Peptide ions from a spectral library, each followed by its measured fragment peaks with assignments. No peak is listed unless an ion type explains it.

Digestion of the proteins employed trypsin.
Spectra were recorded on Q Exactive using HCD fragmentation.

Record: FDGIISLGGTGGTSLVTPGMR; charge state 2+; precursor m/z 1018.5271
175.119,0.19 y1
201.123,0.11 internal IS
235.107,0.08 a2
258.144,0.12 internal SLG
263.102,0.28 b2
286.139,0.26 internal DGI
320.124,0.80 b3
399.224,0.09 internal DGII
405.213,0.54 a4
433.208,0.34 b4
443.207,0.10 y4-NH3
460.233,0.75 y4
561.281,0.42 y5
615.313,0.11 b6-H2O
660.349,0.15 y6
773.436,0.07 y7
1233.625,0.30 y13
1290.646,0.98 y14
1291.649,1.00 y14 iso1
1403.731,0.25 y15
1404.734,0.26 y15 iso1
1490.762,0.66 y16
1491.764,0.79 y16 iso1
1603.847,0.21 y17
1604.848,0.29 y17 iso1
Posterior probability: 99%

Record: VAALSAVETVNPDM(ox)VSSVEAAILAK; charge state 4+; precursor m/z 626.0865
201.123,0.47 y2-NH3
218.150,0.48 y2
242.150,0.56 b3
311.171,0.26 internal VNP
330.166,0.28 internal VET
331.234,0.68 y3
360.122,1.00 internal PDM(ox)
444.318,0.34 y4
459.191,0.29 internal PDM(ox)V
474.165,0.25 internal NPDM(ox)
495.292,0.24 b6-H2O
513.303,0.55 b6
515.355,0.32 y5
586.392,0.63 y6
612.372,0.27 b7
715.434,0.92 y7
723.877,0.26 y14(2+)
724.380,0.27 y14(2+) iso1
814.504,0.31 y8
824.452,0.24 b9-H2O
901.534,0.50 y9
988.566,0.61 y10
Posterior probability: 99%

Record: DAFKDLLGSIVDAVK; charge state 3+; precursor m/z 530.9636
120.081,0.62 immonium F
129.102,0.70 y1-H2O
130.086,0.23 y1-NH3
147.113,0.48 y1
159.076,0.79 a2
173.128,0.44 internal SI-CO
187.071,0.47 b2
201.123,0.28 internal SI
215.102,0.24 internal VD
229.118,0.15 internal DL
240.134,0.23 internal LGS-H2O
246.181,0.35 y2
258.144,0.18 internal LGS
276.171,0.22 internal FK
286.139,0.60 internal VDA
317.218,0.47 y3
334.139,0.12 b3
357.213,0.40 y7-H2O(2+)
385.207,0.21 internal VDAV
385.723,0.13 y8-H2O(2+)
391.196,0.17 internal FKD
399.224,0.17 internal DLLG
432.245,0.72 y4
462.234,0.16 b4
504.281,0.16 internal FKDL
559.251,0.19 b5-H2O
577.261,0.60 b5
644.396,0.38 y6
662.349,0.22 a6
690.345,1.00 b6
731.428,0.22 y7
770.439,0.25 y8-H2O
788.450,0.92 y8
Posterior probability: 99%

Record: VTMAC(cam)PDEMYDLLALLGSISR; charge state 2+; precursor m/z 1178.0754
175.119,0.05 y1
183.112,0.05 b2-H2O
201.123,0.06 b2
213.088,0.06 internal PD
314.153,0.20 b3-H2O
332.163,0.07 b3
342.130,0.09 internal PDE
363.114,0.07 internal MAC(cam)
403.200,0.16 b4
519.287,0.23 y5
632.371,0.15 y6
745.453,0.18 y7
816.495,0.22 y8
929.580,0.07 y9
1042.663,0.08 y10
1157.686,0.18 y11
1320.748,0.09 y12
1451.793,0.22 y13
1580.828,0.17 y14
1695.853,0.06 y15
1696.867,0.07 y15 iso1
1792.913,0.61 y16
1793.914,1.00 y16 iso1
Posterior probability: 99%

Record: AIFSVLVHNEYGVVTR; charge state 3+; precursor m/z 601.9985
136.076,0.28 immonium Y
157.134,1.00 a2
175.119,0.13 y1
185.128,0.31 b2
187.108,0.11 internal SV
207.113,0.08 internal FS-CO
235.108,0.12 internal FS
237.134,0.07 internal VH
252.109,0.08 internal HN
300.192,0.13 internal SVL
316.165,0.28 internal FSV-H2O
334.176,0.16 internal FSV
375.235,0.09 y3
447.260,0.09 internal IFSV
531.325,0.19 y5
537.770,0.40 y9(2+)
587.304,0.14 y10(2+)
643.846,0.10 y11(2+)
644.347,0.10 y11(2+) iso1
693.378,0.09 y12(2+)
693.882,0.09 y12(2+) iso1
694.387,0.21 y6
736.896,0.14 y13(2+)
737.398,0.16 y13(2+) iso1
810.430,0.21 y14(2+)
810.932,0.25 y14(2+) iso1
823.431,0.13 y7
937.473,0.46 y8
1074.533,0.56 y9
1173.602,0.20 y10
1286.689,0.07 y11
Posterior probability: 99%